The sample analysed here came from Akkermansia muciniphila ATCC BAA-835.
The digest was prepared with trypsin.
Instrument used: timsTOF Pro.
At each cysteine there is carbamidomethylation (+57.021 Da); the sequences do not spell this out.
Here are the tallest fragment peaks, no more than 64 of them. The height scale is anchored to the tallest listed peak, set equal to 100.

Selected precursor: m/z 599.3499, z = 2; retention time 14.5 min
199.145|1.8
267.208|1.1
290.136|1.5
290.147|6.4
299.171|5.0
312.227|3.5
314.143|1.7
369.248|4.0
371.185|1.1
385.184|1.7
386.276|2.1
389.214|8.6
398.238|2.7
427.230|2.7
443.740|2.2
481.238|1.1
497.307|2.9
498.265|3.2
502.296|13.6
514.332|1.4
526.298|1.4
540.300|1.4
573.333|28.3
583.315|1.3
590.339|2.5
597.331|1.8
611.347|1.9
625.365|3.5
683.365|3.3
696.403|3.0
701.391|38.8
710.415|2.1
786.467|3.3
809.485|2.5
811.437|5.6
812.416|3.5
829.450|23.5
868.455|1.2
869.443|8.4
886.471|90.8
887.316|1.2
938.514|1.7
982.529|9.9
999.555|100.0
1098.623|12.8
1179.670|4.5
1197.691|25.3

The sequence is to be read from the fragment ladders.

Neutral mass 1196.685 Da (precursor m/z 599.3499, 2+).

Take water plus a proton (19.018) as the start and read the y series from the C-terminus:
y2 290.147: +271.129 = a gap that fits D + R (order open)
y3 389.214: +99.067 = V
y4 502.296: +113.082 = L/I
y5 573.333: +71.037 = A
y6 701.391: +128.058 = Q
y7 829.450: +128.059 = Q
y8 886.471: +57.021 = G
y9 999.555: +113.084 = L/I
y10 1098.623: +99.068 = V
From the end of the y ladder to the whole peptide (MH+): 99.07 = V

b ladder as read from the N-terminus, with a proton (1.007) as the base:
b2 199.145: +198.138 = possibly V + V
b3 312.227: +113.082 = L/I
b4 369.248: +57.021 = G
b5 497.307: +128.059 = Q
b6 625.365: +128.058 = Q
b7 696.403: +71.038 = A
b8 809.485: +113.082 = L/I
MH+ minus water minus the last b ion: 370.20 = an unread stretch

Result: VVLGQQALV{271.129}, incomplete where a mass is shown. Mass does not tell L from I, so L stands for either.

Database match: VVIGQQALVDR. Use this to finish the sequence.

DR weighs 271.128, for the gap of 271.129.
Its calculated mass is 1196.688 Da, and the precursor gives 1196.685.

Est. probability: 99%
Peak annotations: y9 (999.555), y8 (886.471), y6 (701.391), y5 (573.333), precursor (1197.691), y7 (829.450), y4 (502.296), y10 (1098.623), y9-NH3 (982.529), y3 (389.214), y8-NH3 (869.443), y2 (290.147), y7-H2O (811.437), int IGQ (299.171), b4 (369.248), y7-NH3 (812.416), b6 (625.365), b3 (312.227), b7 (696.403), b5 (497.307), int IGQQ (427.230), int VIGQ (398.238), b8 (809.485), precursor-H2O++ (590.339), y8++ (443.740), b2 (199.145), int GQQ (314.143), int GQQA (385.184), y8-H2O (868.455)